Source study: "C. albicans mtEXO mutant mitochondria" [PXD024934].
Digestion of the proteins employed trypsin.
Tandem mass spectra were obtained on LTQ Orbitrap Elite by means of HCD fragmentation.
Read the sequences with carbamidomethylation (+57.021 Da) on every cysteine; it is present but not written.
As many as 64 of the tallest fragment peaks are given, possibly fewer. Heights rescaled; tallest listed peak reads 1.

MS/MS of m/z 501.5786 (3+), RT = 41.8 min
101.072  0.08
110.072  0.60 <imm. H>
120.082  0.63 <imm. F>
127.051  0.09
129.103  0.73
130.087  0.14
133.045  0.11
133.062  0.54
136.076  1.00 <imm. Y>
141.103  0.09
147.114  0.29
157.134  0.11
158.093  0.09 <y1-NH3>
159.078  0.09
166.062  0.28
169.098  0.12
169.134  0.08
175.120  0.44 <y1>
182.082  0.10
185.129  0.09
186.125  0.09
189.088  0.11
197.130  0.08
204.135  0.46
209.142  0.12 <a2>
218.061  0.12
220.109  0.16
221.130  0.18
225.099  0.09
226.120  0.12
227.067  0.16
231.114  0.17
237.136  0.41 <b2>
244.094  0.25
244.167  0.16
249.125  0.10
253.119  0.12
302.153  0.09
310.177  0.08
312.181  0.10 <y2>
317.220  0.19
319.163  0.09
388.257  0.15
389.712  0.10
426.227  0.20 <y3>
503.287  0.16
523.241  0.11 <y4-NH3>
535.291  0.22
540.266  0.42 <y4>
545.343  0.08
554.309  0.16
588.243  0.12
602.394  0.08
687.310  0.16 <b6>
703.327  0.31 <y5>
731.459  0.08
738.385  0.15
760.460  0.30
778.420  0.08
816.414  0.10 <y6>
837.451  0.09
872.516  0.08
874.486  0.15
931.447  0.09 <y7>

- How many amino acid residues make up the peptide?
  Residue count: 12.

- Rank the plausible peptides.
  VHSTFDLYNNHR
ID confidence: very strong

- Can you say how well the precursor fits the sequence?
  m/z calculated: 501.5760. Resulting error: +5.1 ppm.